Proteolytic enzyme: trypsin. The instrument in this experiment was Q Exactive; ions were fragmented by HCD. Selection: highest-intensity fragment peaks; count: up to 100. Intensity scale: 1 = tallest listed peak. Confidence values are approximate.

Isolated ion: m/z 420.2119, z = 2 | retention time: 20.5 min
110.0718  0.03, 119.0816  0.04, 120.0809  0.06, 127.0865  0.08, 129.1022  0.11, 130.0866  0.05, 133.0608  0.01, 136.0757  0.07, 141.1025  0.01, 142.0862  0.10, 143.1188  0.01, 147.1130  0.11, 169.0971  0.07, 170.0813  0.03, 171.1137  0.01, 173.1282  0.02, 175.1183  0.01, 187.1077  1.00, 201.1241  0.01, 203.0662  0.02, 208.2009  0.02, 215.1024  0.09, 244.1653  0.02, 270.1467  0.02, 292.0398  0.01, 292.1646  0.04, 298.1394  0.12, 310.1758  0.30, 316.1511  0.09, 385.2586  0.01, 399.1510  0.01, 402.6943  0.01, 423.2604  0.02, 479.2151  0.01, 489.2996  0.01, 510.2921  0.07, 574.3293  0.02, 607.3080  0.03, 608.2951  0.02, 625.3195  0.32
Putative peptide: DVDSIYK
Certainty: near certain
Formula: C37H58N8O14 | Calculated monoisotopic mass: 838.4072 Da | Intensity explained: 81% | Bonds covered: 5 of 6 | Neutral mass: 838.409 Da
Fragment ions:
* 187.1077 = a_2
* 625.3195 = y_5
* 310.1758 = y_2
* 298.1394 = int. DSI-H2O
* 129.1022 = y_1-H2O
* 147.1130 = y_1
* 215.1024 = b_2
* 316.1511 = int. DSI
* 510.2921 = y_4
* 136.0757 = immonium Y
* 130.0866 = y_1-NH3
* 292.1646 = y_2-H2O
* 607.3080 = y_5-H2O
* 423.2604 = y_3
* 203.0662 = int. DS
* 173.1282 = int. SI-CO
* 608.2951 = y_5-NH3
* 479.2151 = int. DSIY
* 201.1241 = int. SI
* 399.1510 = b_4-H2O